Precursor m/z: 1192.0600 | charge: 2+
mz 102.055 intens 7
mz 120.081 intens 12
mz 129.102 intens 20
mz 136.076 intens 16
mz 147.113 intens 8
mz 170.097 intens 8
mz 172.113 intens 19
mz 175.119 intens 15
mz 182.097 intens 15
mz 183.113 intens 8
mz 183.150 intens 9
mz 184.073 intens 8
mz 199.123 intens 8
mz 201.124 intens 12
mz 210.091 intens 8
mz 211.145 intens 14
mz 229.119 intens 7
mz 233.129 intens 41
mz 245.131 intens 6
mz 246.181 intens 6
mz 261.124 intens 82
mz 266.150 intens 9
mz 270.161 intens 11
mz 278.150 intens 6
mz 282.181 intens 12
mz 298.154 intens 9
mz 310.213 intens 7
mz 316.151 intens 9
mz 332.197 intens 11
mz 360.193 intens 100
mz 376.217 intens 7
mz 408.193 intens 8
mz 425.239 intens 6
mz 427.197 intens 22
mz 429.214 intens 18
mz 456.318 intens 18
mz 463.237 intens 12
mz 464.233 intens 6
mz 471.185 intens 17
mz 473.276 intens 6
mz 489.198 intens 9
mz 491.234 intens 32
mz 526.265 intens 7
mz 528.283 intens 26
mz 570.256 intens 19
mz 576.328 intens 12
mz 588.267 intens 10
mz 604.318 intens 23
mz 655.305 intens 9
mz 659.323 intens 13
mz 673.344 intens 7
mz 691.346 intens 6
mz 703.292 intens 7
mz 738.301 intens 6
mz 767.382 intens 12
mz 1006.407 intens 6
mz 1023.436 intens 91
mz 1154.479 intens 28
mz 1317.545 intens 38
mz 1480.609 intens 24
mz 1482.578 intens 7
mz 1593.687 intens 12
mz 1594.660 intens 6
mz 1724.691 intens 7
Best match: LSVPYVMLYYMPSTC[+57.0215]NSAMR
Assignment confidence: 90%
Modified residues: carbamidomethylation on C15; Molecular formula: C105H163N25O30S4; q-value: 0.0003; Species: Neurospora crassa; Residues the ladder does not order: L1-S2, V3-M7, P12-T14, C15-N16, S17-M19
Peak assignments: 136.08 = immonium Y, 175.12 = y1, 183.11 = b2-H2O, 201.12 = b2, 282.18 = b3-H2O, 360.19 = int. VPY, 408.19 = int. MLY, 464.23 = y4, 491.23 = int. PYVM, 604.32 = int. PYVML, 738.30 = y6, 767.38 = int. PYVMLY, 1006.41 = y9-NH3, 1023.44 = y9, 1154.48 = y10, 1317.55 = y11, 1480.61 = y12, 1593.69 = y13

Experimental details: Organism of origin: Neurospora crassa. Experimental condition: strain: FGSC 2489; genotype: wild type; medium: Vogel's salts, pre-grown on 2% sucrose; treatment: D-galacturonic acid + L-rhamnose; dose: 1 mM each; time: 2 minute. Digestion enzyme: trypsin. The instrument was Q Exactive.